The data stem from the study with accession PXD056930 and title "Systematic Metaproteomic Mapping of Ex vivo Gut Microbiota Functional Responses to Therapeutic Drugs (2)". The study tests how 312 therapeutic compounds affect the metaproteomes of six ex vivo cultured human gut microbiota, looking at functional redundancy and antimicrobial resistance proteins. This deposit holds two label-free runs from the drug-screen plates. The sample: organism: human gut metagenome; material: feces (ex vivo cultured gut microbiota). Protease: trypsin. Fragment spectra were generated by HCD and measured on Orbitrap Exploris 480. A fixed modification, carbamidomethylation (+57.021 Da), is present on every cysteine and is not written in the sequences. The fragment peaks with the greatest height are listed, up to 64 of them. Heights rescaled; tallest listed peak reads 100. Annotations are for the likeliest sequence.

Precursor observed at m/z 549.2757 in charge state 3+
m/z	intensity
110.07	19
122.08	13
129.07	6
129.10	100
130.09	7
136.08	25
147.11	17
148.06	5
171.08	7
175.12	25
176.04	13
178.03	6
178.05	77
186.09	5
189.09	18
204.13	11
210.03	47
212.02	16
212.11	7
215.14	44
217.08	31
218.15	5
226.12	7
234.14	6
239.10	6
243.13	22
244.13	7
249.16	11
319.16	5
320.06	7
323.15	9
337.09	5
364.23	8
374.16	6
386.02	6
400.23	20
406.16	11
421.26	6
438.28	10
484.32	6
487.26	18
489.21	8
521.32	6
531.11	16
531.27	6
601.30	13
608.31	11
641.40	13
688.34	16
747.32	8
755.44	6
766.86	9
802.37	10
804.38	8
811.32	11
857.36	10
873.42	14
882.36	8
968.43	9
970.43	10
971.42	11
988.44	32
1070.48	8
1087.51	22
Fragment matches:
175.12,y1
400.23,y3
487.26,y4
244.13,y4++
601.30,y5
688.34,y6
802.37,y7
873.42,y8
988.44,y9
1087.51,y10
608.31,y11++
766.86,y14++
243.13,b2
970.43,y9-H2O
971.42,y9-NH3
1070.48,y10-NH3
215.14,a2
Match: IESTKVDANSNSPQR (very high, 99%)
Molecular formula: C66H112N22O27 | Monoisotopic mass: 1644.8067 Da | Explained intensity: 31% | Bond coverage: 12 of 14 | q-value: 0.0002 | Measured neutral mass: 1644.805 Da